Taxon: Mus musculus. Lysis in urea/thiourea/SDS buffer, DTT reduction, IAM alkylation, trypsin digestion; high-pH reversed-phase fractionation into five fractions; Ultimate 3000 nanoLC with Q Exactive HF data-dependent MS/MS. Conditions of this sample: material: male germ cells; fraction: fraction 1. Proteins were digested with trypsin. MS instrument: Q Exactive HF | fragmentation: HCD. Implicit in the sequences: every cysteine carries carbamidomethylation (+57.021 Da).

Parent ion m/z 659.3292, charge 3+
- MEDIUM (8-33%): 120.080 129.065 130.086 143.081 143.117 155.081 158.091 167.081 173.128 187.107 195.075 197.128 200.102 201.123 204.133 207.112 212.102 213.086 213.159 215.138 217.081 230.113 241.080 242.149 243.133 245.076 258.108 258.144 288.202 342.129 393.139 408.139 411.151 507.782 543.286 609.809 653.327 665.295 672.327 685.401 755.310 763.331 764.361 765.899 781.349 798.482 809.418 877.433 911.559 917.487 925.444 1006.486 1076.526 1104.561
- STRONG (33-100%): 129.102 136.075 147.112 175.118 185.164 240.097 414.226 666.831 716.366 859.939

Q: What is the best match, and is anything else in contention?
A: QETSVVNYIDQRPAAER - confident

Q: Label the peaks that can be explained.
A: {"175.118": "y1 +R", "543.286": "y5", "414.226": "y7++ +QR", "609.809": "y10++ +YID", "666.831": "y11++ +N", "716.366": "y12++ +V", "765.899": "y13++ +V", "809.418": "y14++ +S", "859.939": "y15++ +T", "258.108": "b2 +QE", "158.091": "y1-NH3", "925.444": "y8-NH3", "240.097": "b2-H2O", "241.080": "b2-NH3", "342.129": "b3-NH3", "230.113": "a2", "653.327": "parent-H2O+++", "143.081": "int. AA", "187.107": "int. SV", "136.075": "Y immonium"}

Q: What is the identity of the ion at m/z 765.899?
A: The identity of the m/z 765.899 peak is y13++: the last 13 residues (VVNYIDQRPAAER), charge 2+.

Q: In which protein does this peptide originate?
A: Proton-activated chloride channel (Pacc1, Q9D771), residues 260 to 276.

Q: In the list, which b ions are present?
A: b2.

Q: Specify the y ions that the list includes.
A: y1, y5, y7, y10, y11, y12, y13, y14 and y15.